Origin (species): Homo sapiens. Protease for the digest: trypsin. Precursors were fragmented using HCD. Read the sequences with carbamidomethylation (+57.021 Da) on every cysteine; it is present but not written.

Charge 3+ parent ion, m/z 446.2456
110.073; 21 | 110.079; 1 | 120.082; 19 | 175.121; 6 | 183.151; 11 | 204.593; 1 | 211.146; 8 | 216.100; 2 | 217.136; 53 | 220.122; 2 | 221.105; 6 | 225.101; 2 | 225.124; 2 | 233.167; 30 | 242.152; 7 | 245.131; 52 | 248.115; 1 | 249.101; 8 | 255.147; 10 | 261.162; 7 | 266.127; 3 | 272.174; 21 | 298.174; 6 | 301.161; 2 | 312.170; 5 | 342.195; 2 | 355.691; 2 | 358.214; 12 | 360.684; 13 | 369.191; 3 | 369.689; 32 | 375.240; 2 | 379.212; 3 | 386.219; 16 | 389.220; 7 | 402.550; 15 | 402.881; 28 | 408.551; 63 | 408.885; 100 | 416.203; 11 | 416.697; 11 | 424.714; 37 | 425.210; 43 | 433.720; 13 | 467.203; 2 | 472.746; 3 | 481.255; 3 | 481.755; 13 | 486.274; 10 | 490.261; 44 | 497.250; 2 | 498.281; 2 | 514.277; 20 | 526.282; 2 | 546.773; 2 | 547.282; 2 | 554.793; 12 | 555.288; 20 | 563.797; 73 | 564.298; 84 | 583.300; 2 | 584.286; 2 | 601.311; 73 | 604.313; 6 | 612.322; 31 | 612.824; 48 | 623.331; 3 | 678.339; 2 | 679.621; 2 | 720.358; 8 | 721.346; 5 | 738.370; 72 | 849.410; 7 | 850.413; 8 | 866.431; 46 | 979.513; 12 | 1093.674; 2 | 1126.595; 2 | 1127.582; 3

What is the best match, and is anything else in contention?
* LPFIQHSQNPR	99%

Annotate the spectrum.
110.073 [immonium H] | 120.082 [immonium F] | 175.121 [y1] | 183.151 [a2] | 211.146 [b2] | 216.100 [internal SQ] | 217.136 [internal PF-CO] | 225.101 [internal HS] | 233.167 [internal FI-CO] | 242.152 [internal IQ] | 245.131 [internal PF] | 255.147 [y2-NH3] | 261.162 [internal FI] | 266.127 [internal QH] | 272.174 [y2] | 301.161 [y5^2] | 358.214 [b3] | 360.684 [y6-H2O^2] | 369.191 [y3-NH3] | 369.689 [y6^2] | 379.212 [internal IQH] | 386.219 [y3] | 389.220 [internal FIQ] | 408.551 [y10^3] | 424.714 [y7-H2O^2] | 425.210 [y7-NH3^2] | 433.720 [y7^2] | 467.203 [internal HSQN] | 481.255 [y8-H2O^2] | 486.274 [internal PFIQ] | 490.261 [y8^2] | 497.250 [y4-NH3] | 514.277 [y4] | 526.282 [internal FIQH] | 554.793 [y9-H2O^2] | 555.288 [y9-NH3^2] | 563.797 [y9^2] | 564.298 [y9^2 13C] | 583.300 [y5-H2O] | 584.286 [y5-NH3] | 601.311 [y5] | 612.322 [y10^2] | 720.358 [y6-H2O] | 721.346 [y6-NH3] | 738.370 [y6] | 849.410 [y7-NH3] | 866.431 [y7] | 979.513 [y8] | 1126.595 [y9]